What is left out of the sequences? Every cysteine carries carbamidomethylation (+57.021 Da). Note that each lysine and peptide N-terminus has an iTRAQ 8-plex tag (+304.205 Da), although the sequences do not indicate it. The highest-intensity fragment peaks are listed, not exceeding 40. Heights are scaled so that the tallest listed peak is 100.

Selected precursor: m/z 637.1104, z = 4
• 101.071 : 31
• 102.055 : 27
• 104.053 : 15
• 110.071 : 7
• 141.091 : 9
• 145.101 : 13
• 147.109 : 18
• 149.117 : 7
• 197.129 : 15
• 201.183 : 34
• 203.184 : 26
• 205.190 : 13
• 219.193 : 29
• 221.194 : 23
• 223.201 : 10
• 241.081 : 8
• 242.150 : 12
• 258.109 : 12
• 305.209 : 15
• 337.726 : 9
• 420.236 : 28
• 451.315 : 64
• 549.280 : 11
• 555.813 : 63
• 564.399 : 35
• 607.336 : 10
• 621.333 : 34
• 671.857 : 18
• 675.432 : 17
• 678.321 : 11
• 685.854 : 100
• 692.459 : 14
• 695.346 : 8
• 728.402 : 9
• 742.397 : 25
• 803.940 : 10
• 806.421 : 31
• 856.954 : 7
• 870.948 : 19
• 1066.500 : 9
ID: DEEKMELQEIQLK 50%; else DEEKMEIQEIQLK 50%
These differ only by I and L, which have the same mass.
Assigned peaks (top candidate):
immonium Q	101.071
immonium E	102.055
immonium M	104.053
internal-LQ	242.150
internal-QE	258.109
intact tag	305.209
b1	420.236
y1	451.315
b2	549.280
b4²⁺	555.813
y2	564.399
b5²⁺	621.333
y3-NH3	675.432
b3	678.321
b6²⁺	685.854
y3	692.459
b7²⁺	742.397
b8²⁺	806.421
b9²⁺	870.948

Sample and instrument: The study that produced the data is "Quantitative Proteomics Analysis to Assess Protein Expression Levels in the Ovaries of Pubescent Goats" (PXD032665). Species sampled: Capra hircus. Sample details: strain: Anhui white goat; material: ovary; itraq mix: prepubertal and pubertal ovaries. The proteins had been digested by trypsin. Data were collected on Q Exactive HF.